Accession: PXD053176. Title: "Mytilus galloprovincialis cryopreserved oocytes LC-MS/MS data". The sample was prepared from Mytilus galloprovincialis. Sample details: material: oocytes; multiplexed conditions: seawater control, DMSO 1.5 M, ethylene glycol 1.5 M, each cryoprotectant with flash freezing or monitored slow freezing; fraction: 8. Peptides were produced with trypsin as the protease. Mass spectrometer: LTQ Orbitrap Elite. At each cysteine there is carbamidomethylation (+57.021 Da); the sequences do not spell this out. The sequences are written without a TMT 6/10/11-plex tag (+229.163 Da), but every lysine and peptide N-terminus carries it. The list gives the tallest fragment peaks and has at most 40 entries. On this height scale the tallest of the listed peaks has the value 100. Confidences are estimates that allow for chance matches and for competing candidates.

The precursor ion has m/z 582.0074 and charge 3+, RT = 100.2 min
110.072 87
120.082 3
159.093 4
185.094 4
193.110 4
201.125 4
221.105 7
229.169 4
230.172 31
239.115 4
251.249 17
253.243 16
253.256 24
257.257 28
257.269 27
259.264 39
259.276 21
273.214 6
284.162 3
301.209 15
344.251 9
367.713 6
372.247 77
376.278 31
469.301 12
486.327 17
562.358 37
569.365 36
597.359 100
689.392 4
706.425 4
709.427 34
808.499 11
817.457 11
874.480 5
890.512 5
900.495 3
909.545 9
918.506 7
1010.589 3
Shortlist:
#1 AAPQHTTVFWK (99%)
Modified residues: only the fixed ones; Formula: C77[13C]8H128N18[15N]2O19; Theoretical neutral mass: 1742.9874 Da; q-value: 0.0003; Protein: Hemicentin (MGAL_10B047027, A0A8B6FU41); Protein positions: 765-775; Species: Mytilus galloprovincialis; Residues whose order the peaks leave open: none
What each peak is: 110.072 is imm H, 120.082 is imm F, 159.093 is imm W, 201.125 is TV internal, 221.105 is HT-H2O internal, 230.172 is intact tag, 239.115 is HT internal, 273.214 is a1, 301.209 is b1, 344.251 is a2, 367.713 is b5++, 372.247 is b2, 376.278 is y1, 469.301 is b3, 562.358 is y2, 569.365 is a4, 597.359 is b4, 709.427 is y3, 808.499 is y4, 817.457 is b6-H2O, 909.545 is y5, 918.506 is b7-H2O, 1010.589 is y6